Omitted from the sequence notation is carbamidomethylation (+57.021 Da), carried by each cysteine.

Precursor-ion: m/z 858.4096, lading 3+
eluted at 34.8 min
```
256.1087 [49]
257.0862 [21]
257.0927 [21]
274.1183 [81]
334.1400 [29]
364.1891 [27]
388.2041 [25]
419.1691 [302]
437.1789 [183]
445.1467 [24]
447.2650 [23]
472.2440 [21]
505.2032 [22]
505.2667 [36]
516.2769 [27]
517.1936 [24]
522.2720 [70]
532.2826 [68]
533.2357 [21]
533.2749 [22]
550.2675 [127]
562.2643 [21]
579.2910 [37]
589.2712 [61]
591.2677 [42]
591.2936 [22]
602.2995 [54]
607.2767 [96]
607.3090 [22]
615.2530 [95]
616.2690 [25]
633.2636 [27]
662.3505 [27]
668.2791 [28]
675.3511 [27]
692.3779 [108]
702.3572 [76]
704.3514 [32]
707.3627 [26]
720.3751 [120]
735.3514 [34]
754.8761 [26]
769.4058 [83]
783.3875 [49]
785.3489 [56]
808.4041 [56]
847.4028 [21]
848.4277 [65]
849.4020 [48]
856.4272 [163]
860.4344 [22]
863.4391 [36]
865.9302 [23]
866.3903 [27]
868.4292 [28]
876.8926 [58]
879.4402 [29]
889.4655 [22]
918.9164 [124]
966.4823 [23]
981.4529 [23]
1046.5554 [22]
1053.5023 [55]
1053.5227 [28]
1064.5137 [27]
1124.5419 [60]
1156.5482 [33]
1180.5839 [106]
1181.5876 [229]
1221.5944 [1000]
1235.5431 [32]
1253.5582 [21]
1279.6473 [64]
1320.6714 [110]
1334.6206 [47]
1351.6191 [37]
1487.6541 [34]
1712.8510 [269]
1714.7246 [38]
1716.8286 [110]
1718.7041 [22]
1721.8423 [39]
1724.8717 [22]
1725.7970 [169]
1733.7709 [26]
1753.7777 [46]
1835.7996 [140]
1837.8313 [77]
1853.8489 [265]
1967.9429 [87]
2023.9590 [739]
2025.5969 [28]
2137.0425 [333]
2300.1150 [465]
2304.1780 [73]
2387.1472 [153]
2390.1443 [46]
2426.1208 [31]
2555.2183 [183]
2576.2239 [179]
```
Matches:
#1 WSYLGIQCGTSVPASSATTTKDDK, very strong
Mods: only the fixed ones
Chemical formula: C110H173N29O40S
Theoretical neutral mass: 2572.2115 Da
Precursor mass error: -1.8 ppm
Matched intensity: 63%
Backbone bonds with an ion: 21 of 23
Observed mass: 2572.207 Da
Residues whose order the peaks leave open: K21-D22, D23-K24
Ions assigned: 256.1087 b2-H2O+ | 274.1183 b2+ | 364.1891 int. SYL | 419.1691 b3-H2O+ | 437.1789 b3+ | 505.2667 y4+ | 522.2720 a4+ | 550.2675 b4+ | 579.2910 a5+ | 589.2712 b5-H2O+ | 602.2995 y12-H2O++ | 607.2767 b5+ | 692.3779 a6+ | 702.3572 b6-H2O+ | 704.3514 y14++ | 707.3627 y6+ | 720.3751 b6+ | 754.8761 y15++ | 783.3875 y16++ | 808.4041 y7+ | 848.4277 b7+ | 879.4402 y8+ | 918.9164 y18-NH3++ | 966.4823 y9+ | 1053.5023 y10+ | 1124.5419 y11+ | 1156.5482 b22++ | 1221.5944 y12+ | 1235.5431 b11-H2O+ | 1253.5582 b11+ | 1320.6714 y13+ | 1334.6206 b12-H2O+ | 1725.7970 y17+ | 1853.8489 y18+ | 1967.9429 b19+ | 2023.9590 y20+ | 2137.0425 y21+ | 2300.1150 y22+ | 2387.1472 y23+

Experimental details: The sample was prepared from Caulobacter vibrioides NA1000. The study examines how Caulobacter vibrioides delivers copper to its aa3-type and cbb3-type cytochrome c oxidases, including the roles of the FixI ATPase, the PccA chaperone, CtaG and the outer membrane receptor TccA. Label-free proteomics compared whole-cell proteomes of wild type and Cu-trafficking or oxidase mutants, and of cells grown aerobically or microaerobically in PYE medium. Experimental condition: strain: NA1000; material: whole cells. Digest: trypsin. Instrument used: timsTOF Pro.